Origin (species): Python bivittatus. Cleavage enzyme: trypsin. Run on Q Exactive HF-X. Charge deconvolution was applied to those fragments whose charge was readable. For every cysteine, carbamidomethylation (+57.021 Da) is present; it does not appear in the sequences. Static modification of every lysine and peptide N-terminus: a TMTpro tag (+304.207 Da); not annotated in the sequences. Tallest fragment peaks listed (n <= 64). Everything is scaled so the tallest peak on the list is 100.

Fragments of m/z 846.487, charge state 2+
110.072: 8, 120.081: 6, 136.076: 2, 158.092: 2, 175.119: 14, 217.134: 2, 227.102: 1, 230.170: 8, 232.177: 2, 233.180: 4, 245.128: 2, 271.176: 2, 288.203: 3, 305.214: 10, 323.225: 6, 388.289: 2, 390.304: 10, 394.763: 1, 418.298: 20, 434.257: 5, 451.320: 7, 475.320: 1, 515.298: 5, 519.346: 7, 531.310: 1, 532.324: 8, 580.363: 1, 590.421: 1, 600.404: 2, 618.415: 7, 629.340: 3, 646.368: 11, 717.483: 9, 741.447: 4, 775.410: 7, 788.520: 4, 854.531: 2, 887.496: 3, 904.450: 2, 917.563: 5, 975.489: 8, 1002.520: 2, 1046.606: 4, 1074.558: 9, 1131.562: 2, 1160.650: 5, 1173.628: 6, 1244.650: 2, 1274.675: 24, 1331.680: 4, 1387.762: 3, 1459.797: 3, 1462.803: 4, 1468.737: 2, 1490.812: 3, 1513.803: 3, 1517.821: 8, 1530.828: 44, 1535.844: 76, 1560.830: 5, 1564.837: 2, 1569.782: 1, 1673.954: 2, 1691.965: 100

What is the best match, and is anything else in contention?
- ITVVAEENPFLR (prob. 0.99)

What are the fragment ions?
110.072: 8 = ?, 120.081: 6 = F immonium, 136.076: 2 = ?, 158.092: 2 = y1-NH3+, 175.119: 14 = y1+, 217.134: 2 = ?, 227.102: 1 = ?, 230.170: 8 = ?, 232.177: 2 = ?, 233.180: 4 = ?, 245.128: 2 = ?, 271.176: 2 = y2-NH3+, 288.203: 3 = y2+, 305.214: 10 = cleaved tag, 323.225: 6 = ?, 388.289: 2 = ?, 390.304: 10 = a1+, 394.763: 1 = ?, 418.298: 20 = b1+, 434.257: 5 = ?, 451.320: 7 = ?, 475.320: 1 = ?, 515.298: 5 = y4-NH3+, 519.346: 7 = b2+, 531.310: 1 = ?, 532.324: 8 = y4+, 580.363: 1 = ?, 590.421: 1 = a3+, 600.404: 2 = b3-H2O+, 618.415: 7 = b3+, 629.340: 3 = y5-NH3+, 646.368: 11 = y5+, 717.483: 9 = b4+, 741.447: 4 = ?, 775.410: 7 = y6+, 788.520: 4 = b5+, 854.531: 2 = ?, 887.496: 3 = ?, 904.450: 2 = y7+, 917.563: 5 = b6+, 975.489: 8 = y8+, 1002.520: 2 = ?, 1046.606: 4 = b7+, 1074.558: 9 = y9+, 1131.562: 2 = ?, 1160.650: 5 = b8+, 1173.628: 6 = y10+, 1244.650: 2 = ?, 1274.675: 24 = y11+, 1331.680: 4 = ?, 1387.762: 3 = ?, 1459.797: 3 = ?, 1462.803: 4 = ?, 1468.737: 2 = ?, 1490.812: 3 = ?, 1513.803: 3 = ?, 1517.821: 8 = ?, 1530.828: 44 = ?, 1535.844: 76 = ?, 1560.830: 5 = ?, 1564.837: 2 = ?, 1569.782: 1 = ?, 1673.954: 2 = ?, 1691.965: 100 = prec+